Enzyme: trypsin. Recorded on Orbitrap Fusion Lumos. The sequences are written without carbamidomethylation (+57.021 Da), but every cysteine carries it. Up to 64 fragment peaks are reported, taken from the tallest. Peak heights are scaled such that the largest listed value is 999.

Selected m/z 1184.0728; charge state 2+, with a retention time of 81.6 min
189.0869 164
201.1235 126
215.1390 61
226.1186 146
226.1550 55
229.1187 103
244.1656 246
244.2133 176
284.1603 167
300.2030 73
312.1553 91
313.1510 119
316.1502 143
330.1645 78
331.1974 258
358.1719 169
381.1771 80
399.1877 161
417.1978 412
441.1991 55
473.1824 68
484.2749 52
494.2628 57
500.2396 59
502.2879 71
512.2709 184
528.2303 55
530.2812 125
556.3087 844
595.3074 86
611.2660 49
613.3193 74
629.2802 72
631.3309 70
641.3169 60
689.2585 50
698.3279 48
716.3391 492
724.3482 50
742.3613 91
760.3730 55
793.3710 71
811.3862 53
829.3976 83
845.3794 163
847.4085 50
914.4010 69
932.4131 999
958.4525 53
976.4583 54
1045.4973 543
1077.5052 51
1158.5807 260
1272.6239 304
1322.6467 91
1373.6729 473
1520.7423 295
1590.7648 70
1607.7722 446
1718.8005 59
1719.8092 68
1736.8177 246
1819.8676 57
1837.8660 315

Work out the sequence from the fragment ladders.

The precursor ion at m/z 1184.0728 carries charge 2+, so its neutral mass is 2366.131 Da.

The y ions, taken from the C-terminus, build up from water plus a proton (19.018):
y2 244.1656: +225.1478 = possibly K + P (order not shown)
y3 331.1974: +87.0318 = S
y5 556.3087: +225.1113 = possibly P + Q (order not shown)
y6 716.3391: +160.0304 = C(+57.02)
y7 845.3794: +129.0403 = E
y8 932.4131: +87.0337 = S
y9 1045.4973: +113.0842 = L/I
y10 1158.5807: +113.0834 = L/I
y11 1272.6239: +114.0432 = N
y12 1373.6729: +101.0490 = T
y13 1520.7423: +147.0694 = F
y14 1607.7722: +87.0299 = S
y15 1736.8177: +129.0455 = E
y16 1837.8660: +101.0483 = T
Between the last y ion and the whole peptide (MH+): 529.27 = a gap (residues unknown)

Beginning at a proton (1.007), read the b ions from the N-terminus:
b2 189.0869: +188.0796 = possibly G + M, or S + T (order not shown)
b4 417.1978: +228.1109 = possibly D + L/I, or E + V, or M + P (order not shown)
b5 530.2812: +113.0834 = L/I
b6 631.3309: +101.0497 = T
b7 760.3730: +129.0421 = E
b8 847.4085: +87.0355 = S
b ion 1322.6467: +475.2382 = a gap (residues unknown)

These steps get as far as {188.0796}{228.1109}LTESFTNLLSEC{225.1113}S{225.1478}, leaving the gaps open. I and L are not distinguished.

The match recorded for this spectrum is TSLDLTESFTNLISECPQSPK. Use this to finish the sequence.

TS weighs 188.080, for the gap of 188.0796.
LD weighs 228.111, for the gap of 228.1109.
PQ weighs 225.111, for the gap of 225.1113.
PK weighs 225.148, for the gap of 225.1478.
The peptide's calculated mass is 2366.131 Da.

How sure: 0.99
Peak assignments:
m/z 189.0869: b2
m/z 201.1235: internal SL
m/z 215.1390: internal LT
m/z 226.1186: internal PQ
m/z 226.1550: y2-H2O
m/z 229.1187: internal LD
m/z 244.1656: y2
m/z 284.1603: b3-H2O
m/z 312.1553: internal DLT-H2O
m/z 313.1510: internal PQS
m/z 316.1502: internal SLD
m/z 330.1645: internal DLT
m/z 331.1974: y3
m/z 399.1877: b4-H2O
m/z 417.1978: b4
m/z 473.1824: internal CPQS
m/z 502.2879: a5
m/z 512.2709: b5-H2O
m/z 530.2812: b5
m/z 556.3087: y5
m/z 613.3193: b6-H2O
m/z 631.3309: b6
m/z 698.3279: y6-H2O
m/z 716.3391: y6
m/z 742.3613: b7-H2O
m/z 760.3730: b7
m/z 829.3976: b8-H2O
m/z 845.3794: y7
m/z 847.4085: b8
m/z 914.4010: y8-H2O
m/z 932.4131: y8
m/z 976.4583: b9-H2O
m/z 1045.4973: y9
m/z 1077.5052: b10-H2O
m/z 1158.5807: y10
m/z 1272.6239: y11
m/z 1322.6467: b12
m/z 1373.6729: y12
m/z 1520.7423: y13
m/z 1607.7722: y14
m/z 1718.8005: y15-H2O
m/z 1719.8092: y15-H2O isotope
m/z 1736.8177: y15
m/z 1819.8676: y16-H2O
m/z 1837.8660: y16